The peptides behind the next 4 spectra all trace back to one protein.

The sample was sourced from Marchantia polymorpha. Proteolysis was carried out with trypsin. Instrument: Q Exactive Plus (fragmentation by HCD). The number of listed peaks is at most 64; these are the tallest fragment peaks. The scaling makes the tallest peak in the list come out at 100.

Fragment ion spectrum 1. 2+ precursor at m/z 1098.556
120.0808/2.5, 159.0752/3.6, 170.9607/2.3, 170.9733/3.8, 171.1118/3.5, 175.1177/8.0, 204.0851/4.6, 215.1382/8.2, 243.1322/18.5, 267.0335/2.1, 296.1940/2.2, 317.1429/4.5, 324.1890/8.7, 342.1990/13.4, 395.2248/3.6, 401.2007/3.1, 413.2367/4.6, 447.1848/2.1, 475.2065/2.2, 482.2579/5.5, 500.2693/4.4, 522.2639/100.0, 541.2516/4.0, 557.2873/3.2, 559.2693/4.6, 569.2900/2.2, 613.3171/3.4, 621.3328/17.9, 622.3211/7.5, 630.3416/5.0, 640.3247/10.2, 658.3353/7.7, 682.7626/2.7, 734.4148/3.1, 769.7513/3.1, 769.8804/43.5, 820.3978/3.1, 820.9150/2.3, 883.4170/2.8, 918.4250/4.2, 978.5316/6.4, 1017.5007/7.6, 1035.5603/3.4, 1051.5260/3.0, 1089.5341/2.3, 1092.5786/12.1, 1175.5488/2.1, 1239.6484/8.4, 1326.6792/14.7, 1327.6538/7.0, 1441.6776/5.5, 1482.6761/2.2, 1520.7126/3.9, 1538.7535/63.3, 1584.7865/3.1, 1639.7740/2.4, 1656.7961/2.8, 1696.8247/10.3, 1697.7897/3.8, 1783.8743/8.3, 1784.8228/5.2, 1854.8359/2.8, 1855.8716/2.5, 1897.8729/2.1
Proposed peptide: ELVASGTPDSFGGPFLVPSYR
Assignment confidence: 0.99
Identified fragments: y(4) at 522.2639, y(14) at 1538.7535, y(14)(2+) at 769.8804, b(2) at 243.1322, y(5) at 621.3328, y(12) at 1326.6792, b(3) at 342.1990, y(10) at 1092.5786, y(16) at 1696.8247, b(7)-18 at 640.3247, b(3)-18 at 324.1890, y(11) at 1239.6484, y(17) at 1783.8743, a(2) at 215.1382, y(1) at 175.1177, b(7) at 658.3353, y(8) at 978.5316, b(5)-18 at 482.2579, a(7) at 630.3416, b(4) at 413.2367, int. ASGT at 317.1429, b(5) at 500.2693, b(4)-18 at 395.2248, int. AS at 159.0752, int. VA at 171.1118, y(9) at 1035.5603, b(6) at 557.2873, y(15)(2+) at 820.3978, y(6) at 734.4148, b(17)-18 at 1656.7961, y(17)-18(2+) at 883.4170, immonium F at 120.0808, prec-18(2+) at 1089.5341, int. PDSF at 447.1848

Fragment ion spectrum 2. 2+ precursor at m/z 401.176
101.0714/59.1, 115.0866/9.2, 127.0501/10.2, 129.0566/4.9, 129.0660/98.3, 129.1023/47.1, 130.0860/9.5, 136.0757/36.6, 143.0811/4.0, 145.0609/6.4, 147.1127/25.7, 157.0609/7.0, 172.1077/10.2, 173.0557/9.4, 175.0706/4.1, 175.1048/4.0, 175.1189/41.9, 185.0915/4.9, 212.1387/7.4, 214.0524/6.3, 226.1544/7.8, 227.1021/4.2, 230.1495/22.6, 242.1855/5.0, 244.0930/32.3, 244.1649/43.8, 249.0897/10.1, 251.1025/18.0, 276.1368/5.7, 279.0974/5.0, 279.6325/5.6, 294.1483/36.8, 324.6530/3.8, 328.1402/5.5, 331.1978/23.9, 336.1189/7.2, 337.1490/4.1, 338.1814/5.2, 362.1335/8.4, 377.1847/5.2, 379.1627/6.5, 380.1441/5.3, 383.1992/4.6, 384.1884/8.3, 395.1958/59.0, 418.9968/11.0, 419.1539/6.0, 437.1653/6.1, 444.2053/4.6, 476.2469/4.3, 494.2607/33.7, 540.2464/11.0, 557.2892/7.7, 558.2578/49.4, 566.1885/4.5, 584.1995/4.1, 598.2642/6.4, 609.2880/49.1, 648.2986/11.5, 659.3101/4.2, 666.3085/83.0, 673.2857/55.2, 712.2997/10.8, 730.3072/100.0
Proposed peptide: AGDYTM[Oxidation]K
Assignment confidence: 0.99
Identified fragments: y(6) at 730.3072, b(2) at 129.0660, y(6)-64 at 666.3085, a(2) at 101.0714, y(3) at 395.1958, y(5) at 673.2857, y(4) at 558.2578, y(5)-64 at 609.2880, y(1)-18 at 129.1023, y(2) at 294.1483, immonium Y at 136.0757, y(4)-64 at 494.2607, b(3) at 244.0930, y(1) at 147.1127, y(3)-64 at 331.1978, y(2)-64 at 230.1495, int. DY-28 at 251.1025, y(4)-18 at 540.2464, y(6)-18 at 712.2997, int. TM[Oxidation] at 249.0897, y(1)-17 at 130.0860, int. GD at 173.0557, int. DYT-18 at 362.1335, int. GDY at 336.1189, int. GD-28 at 145.0609, int. GDYT at 437.1653, y(2)-18 at 276.1368, y(4)(2+) at 279.6325, y(5)-18(2+) at 328.1402, int. DYT at 380.1441, y(3)-18 at 377.1847, int. DY at 279.0974, y(5)(2+) at 337.1490

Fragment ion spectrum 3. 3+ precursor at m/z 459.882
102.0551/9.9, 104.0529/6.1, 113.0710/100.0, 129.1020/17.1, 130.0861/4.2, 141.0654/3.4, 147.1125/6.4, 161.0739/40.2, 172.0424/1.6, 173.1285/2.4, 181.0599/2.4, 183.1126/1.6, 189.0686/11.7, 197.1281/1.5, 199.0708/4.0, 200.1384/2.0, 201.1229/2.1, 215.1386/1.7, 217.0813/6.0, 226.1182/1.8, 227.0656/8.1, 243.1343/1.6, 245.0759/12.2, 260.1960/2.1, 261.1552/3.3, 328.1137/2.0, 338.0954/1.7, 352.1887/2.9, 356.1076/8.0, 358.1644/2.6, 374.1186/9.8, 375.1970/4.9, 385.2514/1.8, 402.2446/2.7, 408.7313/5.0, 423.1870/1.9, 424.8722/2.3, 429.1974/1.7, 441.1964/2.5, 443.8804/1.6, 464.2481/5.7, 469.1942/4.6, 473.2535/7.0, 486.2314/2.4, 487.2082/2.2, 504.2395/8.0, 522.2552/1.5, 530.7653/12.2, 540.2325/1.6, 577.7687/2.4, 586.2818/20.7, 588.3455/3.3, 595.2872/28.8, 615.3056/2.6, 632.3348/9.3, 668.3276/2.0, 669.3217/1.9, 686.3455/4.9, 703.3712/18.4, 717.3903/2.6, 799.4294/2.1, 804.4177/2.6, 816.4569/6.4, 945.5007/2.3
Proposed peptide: GMEDELAKENNK
Assignment confidence: 0.99
Identified fragments: a(2) at 161.0739, y(10)(2+) at 595.2872, y(10)-18(2+) at 586.2818, y(6) at 703.3712, y(1)-18 at 129.1020, y(9)(2+) at 530.7653, int. ED at 245.0759, b(2) at 189.0686, immonium E at 102.0551, int. EDE at 374.1186, y(5) at 632.3348, int. ED-18 at 227.0656, y(4) at 504.2395, int. EDE-18 at 356.1076, y(8)(2+) at 473.2535, y(1) at 147.1125, y(7) at 816.4569, immonium M at 104.0529, int. ED-28 at 217.0813, y(8)-18(2+) at 464.2481, y(7)(2+) at 408.7313, y(3) at 375.1970, y(6)-17 at 686.3455, y(1)-17 at 130.0861, y(2) at 261.1552, y(6)(2+) at 352.1887, y(5)-17 at 615.3056, y(4)-18 at 486.2314, y(8) at 945.5007, y(4)-17 at 487.2082, y(7)-17 at 799.4294, int. AK at 200.1384, int. EL-28 at 215.1386, int. DELA at 429.1974, int. EL at 243.1343, y(9)-17(2+) at 522.2552

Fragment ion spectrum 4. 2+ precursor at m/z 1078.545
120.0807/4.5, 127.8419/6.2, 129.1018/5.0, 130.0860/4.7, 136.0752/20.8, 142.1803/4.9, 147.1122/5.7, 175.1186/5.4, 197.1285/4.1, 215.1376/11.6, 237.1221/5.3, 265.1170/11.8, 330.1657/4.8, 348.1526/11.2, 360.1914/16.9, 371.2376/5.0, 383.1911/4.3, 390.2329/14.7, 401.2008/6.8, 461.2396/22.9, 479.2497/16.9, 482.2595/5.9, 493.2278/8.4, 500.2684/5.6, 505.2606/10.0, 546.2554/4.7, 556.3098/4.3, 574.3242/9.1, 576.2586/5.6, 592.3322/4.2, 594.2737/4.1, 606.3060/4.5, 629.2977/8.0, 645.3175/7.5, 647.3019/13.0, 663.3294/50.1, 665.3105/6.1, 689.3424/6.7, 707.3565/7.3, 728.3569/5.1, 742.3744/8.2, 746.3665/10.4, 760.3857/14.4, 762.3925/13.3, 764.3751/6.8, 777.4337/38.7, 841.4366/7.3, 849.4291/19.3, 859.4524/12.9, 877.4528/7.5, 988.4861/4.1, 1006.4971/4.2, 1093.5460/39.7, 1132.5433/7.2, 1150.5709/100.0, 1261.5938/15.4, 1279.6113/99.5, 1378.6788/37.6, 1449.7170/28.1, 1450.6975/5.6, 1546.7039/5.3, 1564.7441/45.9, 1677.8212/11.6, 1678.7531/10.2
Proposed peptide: LTYTLDAVEGPFSVGTDGSVK
Assignment confidence: 0.99
Identified fragments: y(12) at 1150.5709, y(13) at 1279.6113, y(7) at 663.3294, y(16) at 1564.7441, y(11) at 1093.5460, y(14) at 1378.6788, y(15) at 1449.7170, b(4)-18 at 461.2396, immonium Y at 136.0752, y(9) at 849.4291, b(3)-18 at 360.1914, b(4) at 479.2497, y(13)-18 at 1261.5938, y(4) at 390.2329, b(7)-18 at 760.3857, y(8) at 762.3925, b(8)-18 at 859.4524, int. TY at 265.1170, b(2) at 215.1376, y(17) at 1677.8212, y(5) at 505.2606, b(5)-18 at 574.3242, int. YTLD at 493.2278, b(8) at 877.4528, y(7)-18 at 645.3175, b(6) at 707.3565, int. TLDA at 401.2008, b(6)-18 at 689.3424, y(1) at 147.1122, int. TY-28 at 237.1221, y(1)-18 at 129.1018, int. TLD at 330.1657, y(1)-17 at 130.0860, y(6) at 606.3060, immonium F at 120.0807, int. VEGP at 383.1911, b(5) at 592.3322, b(9) at 1006.4971, b(9)-18 at 988.4861, b(2)-18 at 197.1285

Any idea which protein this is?
33 kDa subunit of oxygen evolving system of photosystem II (AXG93_4295s1910, A0A176WD99).

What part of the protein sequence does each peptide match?
AGDYTMK (125-131), LTYTLDAVEGPFSVGTDGSVK (164-184), ELVASGTPDSFGGPFLVPSYR (214-234), GMEDELAKENNK (262-273).

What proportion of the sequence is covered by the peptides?
Coverage 19% (61/329 residues).